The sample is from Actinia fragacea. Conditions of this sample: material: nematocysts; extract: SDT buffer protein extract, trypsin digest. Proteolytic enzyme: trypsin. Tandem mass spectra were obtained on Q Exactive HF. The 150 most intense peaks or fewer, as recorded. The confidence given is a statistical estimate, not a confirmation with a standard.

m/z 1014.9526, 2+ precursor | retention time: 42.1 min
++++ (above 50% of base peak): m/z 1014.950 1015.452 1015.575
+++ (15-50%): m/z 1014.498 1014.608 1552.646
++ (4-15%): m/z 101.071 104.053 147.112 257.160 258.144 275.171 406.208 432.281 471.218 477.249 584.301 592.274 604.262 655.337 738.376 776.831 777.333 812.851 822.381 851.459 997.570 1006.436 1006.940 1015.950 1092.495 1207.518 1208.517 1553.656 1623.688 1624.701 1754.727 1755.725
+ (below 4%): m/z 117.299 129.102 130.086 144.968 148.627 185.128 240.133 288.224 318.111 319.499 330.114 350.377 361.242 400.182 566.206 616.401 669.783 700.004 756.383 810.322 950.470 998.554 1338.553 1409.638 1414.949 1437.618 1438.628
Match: IAEQSERYDDMVDAMQK
Probability: 0.99
Modified residues: none; Mass error: -1.1 ppm; Explained intensity: 60%; Bonds covered: 9 of 16; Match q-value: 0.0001; Protein match: 14-3-3-like protein 2 (LOC116301142, A0A6P8IGQ7); Position in protein: 14-30; Observed mass: 2027.891 Da; Stretches of unproven order: I1-A2, E3-D9
Labelled peaks: [(101.071, "imm(Q)"), (104.053, "imm(M)"), (129.102, "y1-H2O"), (130.086, "y1-NH3"), (147.112, "y1"), (185.128, "b2"), (257.160, "y2-H2O"), (258.144, "y2-NH3"), (275.171, "y2"), (318.111, "internal-DAM"), (406.208, "y3"), (477.249, "y4"), (592.274, "y5"), (604.262, "b10^2"), (669.783, "b11^2"), (776.831, "b13^2"), (777.333, "b13^2 iso1"), (822.381, "y7"), (1006.436, "parent-NH3^2"), (1006.940, "parent-NH3^2 iso1"), (1014.950, "parent^2"), (1015.452, "parent^2 iso1"), (1015.950, "parent^2 iso2"), (1092.495, "b9"), (1207.518, "b10"), (1208.517, "b10 iso1"), (1338.553, "b11"), (1409.638, "a12"), (1437.618, "b12"), (1438.628, "b12 iso1"), (1552.646, "b13"), (1553.656, "b13 iso1"), (1623.688, "b14"), (1624.701, "b14 iso1"), (1754.727, "b15"), (1755.725, "b15 iso1")]